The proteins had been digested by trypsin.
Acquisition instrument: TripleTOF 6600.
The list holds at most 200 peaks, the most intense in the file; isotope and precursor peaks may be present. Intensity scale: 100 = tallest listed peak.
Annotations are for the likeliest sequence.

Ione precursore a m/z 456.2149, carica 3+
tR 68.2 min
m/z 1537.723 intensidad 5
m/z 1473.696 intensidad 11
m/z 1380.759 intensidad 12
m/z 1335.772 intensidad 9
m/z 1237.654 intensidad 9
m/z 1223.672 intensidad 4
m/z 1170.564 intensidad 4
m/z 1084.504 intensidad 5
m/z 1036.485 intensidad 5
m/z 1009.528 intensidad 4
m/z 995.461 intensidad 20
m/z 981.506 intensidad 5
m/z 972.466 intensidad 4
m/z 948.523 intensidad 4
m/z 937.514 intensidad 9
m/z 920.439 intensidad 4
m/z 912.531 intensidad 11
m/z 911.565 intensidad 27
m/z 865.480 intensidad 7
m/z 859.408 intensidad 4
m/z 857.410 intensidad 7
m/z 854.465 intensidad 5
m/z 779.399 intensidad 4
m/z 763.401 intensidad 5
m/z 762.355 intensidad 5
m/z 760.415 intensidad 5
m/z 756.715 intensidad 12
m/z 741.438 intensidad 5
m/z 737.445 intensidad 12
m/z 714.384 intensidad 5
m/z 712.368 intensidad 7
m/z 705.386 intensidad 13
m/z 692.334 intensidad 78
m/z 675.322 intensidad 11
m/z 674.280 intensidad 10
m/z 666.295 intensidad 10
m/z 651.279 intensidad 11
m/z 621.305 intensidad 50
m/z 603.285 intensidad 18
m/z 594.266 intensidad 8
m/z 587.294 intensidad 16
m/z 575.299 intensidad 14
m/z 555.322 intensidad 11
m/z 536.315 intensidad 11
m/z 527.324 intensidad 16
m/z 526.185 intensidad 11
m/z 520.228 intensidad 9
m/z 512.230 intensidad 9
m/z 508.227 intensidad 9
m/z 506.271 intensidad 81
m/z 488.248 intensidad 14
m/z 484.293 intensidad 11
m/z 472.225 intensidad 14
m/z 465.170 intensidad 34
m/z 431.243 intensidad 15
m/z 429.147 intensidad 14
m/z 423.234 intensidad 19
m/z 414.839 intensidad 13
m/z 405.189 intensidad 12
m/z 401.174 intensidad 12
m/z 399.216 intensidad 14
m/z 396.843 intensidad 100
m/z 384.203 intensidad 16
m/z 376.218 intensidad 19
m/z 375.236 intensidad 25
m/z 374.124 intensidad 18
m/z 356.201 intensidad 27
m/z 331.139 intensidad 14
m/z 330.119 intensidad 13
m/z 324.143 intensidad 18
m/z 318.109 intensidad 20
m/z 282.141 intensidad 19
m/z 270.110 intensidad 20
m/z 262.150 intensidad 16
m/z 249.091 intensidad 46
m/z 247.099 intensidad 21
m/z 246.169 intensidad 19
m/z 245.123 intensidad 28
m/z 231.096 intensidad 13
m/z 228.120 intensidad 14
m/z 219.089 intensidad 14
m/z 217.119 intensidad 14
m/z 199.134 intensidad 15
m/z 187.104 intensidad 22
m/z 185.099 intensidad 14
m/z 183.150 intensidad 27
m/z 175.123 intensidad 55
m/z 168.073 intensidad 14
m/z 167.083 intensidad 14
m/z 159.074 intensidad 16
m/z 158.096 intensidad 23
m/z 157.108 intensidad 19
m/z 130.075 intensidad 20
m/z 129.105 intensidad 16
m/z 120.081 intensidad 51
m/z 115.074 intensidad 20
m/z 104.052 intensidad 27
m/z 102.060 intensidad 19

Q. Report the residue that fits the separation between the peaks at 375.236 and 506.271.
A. Spacing 131.035 -> methionine (M), residue mass 131.040.

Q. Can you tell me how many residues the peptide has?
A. Residues: 12.

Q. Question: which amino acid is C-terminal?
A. R, arginine.

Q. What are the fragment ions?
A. [(262.150, "y2 +SR"), (375.236, "y3 +L"), (506.271, "y4 +M"), (621.305, "y5 +D"), (692.334, "y6 +A"), (249.091, "b2 +TM[+15.9949]"), (465.170, "b4 +TD"), (157.108, "y1-H2O"), (158.096, "y1-NH3"), (245.123, "y2-NH3"), (603.285, "y5-H2O"), (675.322, "y6-NH3"), (104.052, "M immonium")]

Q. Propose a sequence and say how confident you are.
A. TM[+15.9949]TDPIADMLSR, probability 99%